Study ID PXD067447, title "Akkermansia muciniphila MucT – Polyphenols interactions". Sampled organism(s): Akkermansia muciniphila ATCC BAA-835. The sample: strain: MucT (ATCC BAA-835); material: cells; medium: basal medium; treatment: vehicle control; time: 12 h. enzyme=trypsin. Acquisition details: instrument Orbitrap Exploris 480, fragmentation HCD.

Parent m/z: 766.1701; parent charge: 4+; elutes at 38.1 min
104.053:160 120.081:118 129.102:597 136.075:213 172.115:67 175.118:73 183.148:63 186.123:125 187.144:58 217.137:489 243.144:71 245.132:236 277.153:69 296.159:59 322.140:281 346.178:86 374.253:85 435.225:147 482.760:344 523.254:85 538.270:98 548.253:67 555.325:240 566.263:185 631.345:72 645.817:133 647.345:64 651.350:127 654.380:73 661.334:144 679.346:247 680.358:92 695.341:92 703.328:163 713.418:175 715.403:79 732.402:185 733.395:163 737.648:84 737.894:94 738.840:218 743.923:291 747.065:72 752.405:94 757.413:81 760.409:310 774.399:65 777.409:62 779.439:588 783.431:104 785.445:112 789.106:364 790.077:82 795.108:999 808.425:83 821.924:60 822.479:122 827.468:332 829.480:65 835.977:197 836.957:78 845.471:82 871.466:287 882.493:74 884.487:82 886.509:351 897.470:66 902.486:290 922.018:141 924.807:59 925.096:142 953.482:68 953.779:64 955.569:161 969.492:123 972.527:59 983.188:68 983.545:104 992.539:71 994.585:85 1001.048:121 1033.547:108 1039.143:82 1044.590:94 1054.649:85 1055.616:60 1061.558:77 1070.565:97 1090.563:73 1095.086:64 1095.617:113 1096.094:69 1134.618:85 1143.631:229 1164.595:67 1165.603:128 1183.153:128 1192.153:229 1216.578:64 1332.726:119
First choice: MLTGYLPPTSGTATIAGFDIVKNPLEARK, secure
Calculated mass: 3060.6318 Da | Cleavages seen: 20 of 28 | Protein match: ABC transporter related (Amuc_0003, B2UL61) | Residues: 46-74 | Organism: Akkermansia muciniphila | Order not fixed by the main ion series: M1-L2, G4-Y5, G11-T12, F18-I20, P24-E26, A27-R28
Annotated peaks:
795.108	y(23)^3
129.102	y(1)-H2O
779.439	y(14)^2
217.137	a(2)
886.509	y(16)^2
827.468	y(7)
743.923	y(13)^2
322.140	internal TGY
679.346	b(6)
245.132	b(2)
1192.153	y(23)^2
1143.631	y(22)^2
136.075	immonium Y
835.977	y(15)^2
566.263	b(5)
713.418	y(6)
955.569	y(8)
104.053	immonium M
435.225	internal LTGY
661.334	b(6)-H2O
922.018	y(17)^2
1183.153	y(23)-H2O^2
651.350	a(6)
1001.048	y(19)^2
120.081	immonium F
538.270	a(5)
1044.590	y(20)^2
346.178	b(3)
1054.649	y(9)
1134.618	y(22)-H2O^2
374.253	y(3)
715.403	y(12)^2
243.144	y(4)-H2O^2
992.539	y(19)-NH3^2
277.153	internal YL
548.253	b(5)-H2O
1095.086	y(21)^2
296.159	internal PPT
972.527	b(28)^3